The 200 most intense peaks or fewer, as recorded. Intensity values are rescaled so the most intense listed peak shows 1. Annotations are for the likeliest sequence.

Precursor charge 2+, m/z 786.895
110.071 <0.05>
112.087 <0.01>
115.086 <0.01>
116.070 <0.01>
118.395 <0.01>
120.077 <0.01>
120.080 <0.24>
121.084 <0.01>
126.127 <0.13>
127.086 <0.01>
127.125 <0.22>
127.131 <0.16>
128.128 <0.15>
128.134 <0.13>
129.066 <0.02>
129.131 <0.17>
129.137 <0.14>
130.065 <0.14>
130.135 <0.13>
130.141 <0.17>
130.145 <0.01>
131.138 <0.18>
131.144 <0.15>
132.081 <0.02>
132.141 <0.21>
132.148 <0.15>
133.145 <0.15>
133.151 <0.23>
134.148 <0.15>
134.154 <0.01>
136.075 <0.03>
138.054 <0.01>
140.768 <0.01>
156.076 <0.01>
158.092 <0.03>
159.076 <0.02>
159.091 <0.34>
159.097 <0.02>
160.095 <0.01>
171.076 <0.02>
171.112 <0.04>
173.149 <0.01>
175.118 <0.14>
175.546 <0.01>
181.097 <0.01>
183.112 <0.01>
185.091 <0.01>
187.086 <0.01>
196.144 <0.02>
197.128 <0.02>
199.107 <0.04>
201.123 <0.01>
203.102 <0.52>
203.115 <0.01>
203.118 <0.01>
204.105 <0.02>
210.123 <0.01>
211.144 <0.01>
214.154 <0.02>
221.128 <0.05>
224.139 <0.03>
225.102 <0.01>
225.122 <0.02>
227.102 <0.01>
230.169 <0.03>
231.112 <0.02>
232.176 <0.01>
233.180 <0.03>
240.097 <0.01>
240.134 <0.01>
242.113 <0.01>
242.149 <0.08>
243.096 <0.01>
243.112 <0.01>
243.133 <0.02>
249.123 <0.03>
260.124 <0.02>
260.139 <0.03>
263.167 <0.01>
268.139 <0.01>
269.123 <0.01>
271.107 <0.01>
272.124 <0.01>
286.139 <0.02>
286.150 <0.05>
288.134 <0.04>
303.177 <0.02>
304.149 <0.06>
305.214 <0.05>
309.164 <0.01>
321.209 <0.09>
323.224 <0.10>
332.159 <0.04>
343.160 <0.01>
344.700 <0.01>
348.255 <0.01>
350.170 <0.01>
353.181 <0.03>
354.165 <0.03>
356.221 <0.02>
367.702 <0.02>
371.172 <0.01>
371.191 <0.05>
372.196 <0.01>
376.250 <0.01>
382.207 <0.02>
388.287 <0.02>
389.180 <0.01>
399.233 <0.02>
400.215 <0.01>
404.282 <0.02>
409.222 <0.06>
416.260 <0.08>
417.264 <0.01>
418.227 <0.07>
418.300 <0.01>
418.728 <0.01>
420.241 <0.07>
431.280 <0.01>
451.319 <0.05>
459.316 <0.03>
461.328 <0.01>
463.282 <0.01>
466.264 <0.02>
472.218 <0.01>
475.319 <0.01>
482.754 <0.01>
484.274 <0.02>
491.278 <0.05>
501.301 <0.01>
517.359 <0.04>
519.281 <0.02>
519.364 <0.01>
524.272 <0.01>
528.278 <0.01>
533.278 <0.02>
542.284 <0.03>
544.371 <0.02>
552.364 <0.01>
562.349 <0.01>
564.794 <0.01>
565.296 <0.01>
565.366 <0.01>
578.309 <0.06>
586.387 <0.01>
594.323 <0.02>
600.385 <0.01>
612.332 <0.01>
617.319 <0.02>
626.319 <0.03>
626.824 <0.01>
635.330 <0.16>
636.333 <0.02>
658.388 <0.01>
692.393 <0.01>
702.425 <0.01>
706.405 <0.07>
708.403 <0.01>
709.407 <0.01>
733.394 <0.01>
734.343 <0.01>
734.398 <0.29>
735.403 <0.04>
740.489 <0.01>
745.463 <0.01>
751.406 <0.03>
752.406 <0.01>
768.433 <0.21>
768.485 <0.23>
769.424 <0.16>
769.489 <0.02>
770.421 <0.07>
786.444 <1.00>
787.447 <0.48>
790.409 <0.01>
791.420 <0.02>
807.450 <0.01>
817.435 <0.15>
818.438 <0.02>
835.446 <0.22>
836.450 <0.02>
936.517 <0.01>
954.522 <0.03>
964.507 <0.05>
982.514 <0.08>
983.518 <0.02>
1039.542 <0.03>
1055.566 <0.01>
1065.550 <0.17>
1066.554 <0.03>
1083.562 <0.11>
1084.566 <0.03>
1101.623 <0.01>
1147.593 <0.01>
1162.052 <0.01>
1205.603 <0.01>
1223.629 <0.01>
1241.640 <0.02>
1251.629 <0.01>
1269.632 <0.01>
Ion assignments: y2 +PS at 203.102; y3 +T at 304.149; b1 +[TMTpro]-D at 420.241; b2 +A at 491.278; b3 +S at 578.309; b4 +G at 635.330; b5 +V at 734.398; b6 +T at 835.446; b7 +F at 982.514; b8 +T at 1083.562; b9 +W at 1269.632; y2-18 at 185.091; y3-18 at 286.139; y4-18 at 472.218; b4-18 at 617.319; b6-18 at 817.435; b7-18 at 964.507; b8-18 at 1065.550; b9-18 at 1251.629; a2 at 463.282; a5 at 706.405; a6 at 807.450; a7 at 954.522; a8 at 1055.566; a9 at 1241.640; internal AS at 159.076; internal TP-28 at 171.112; internal TP-18 at 181.097; internal VT-18 at 183.112; internal TP at 199.107; internal VT at 201.123; internal TF-28 at 221.128; internal TF-18 at 231.112; internal TF at 249.123; internal TW-28 at 260.139; internal TW at 288.134; internal TFT-18 at 332.159; internal TFT at 350.170; internal TWT-18 at 371.172; internal TWT at 389.180; immonium F at 120.080; immonium W at 159.091; cleaved tag at 305.214; tag reporter at 126.127; tag reporter at 127.125; tag reporter at 127.131; tag reporter at 128.128; tag reporter at 128.134; tag reporter at 129.131; tag reporter at 129.137; tag reporter at 130.135; tag reporter at 130.141; tag reporter at 130.145; tag reporter at 131.138; tag reporter at 131.144; tag reporter at 132.141; tag reporter at 132.148; tag reporter at 133.145; tag reporter at 133.151; tag reporter at 134.148; tag reporter at 134.154; immonium F 13C at 121.084; immonium W 13C at 160.095; y2 13C at 204.105; b4 13C at 636.333; b5 13C at 735.403; b6-18 13C at 818.438; b6 13C at 836.450; b7 13C at 983.518; b8-18 13C at 1066.554; b8 13C at 1084.566
Sequences that fit:
  [TMTpro]-DASGVTFTWTPS, confident, 99%
Mods: a TMTpro tag on the N-terminus; Molecular formula: C65[13C]7H106N14[15N]2O23; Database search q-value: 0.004; Taxon: Homo sapiens; Order not fixed by the main ion series: P11-S12

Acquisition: Species of origin: Homo sapiens. Proteins were subjected to digestion with trypsin. Spectra from Orbitrap Exploris 480, fragmentation method HCD.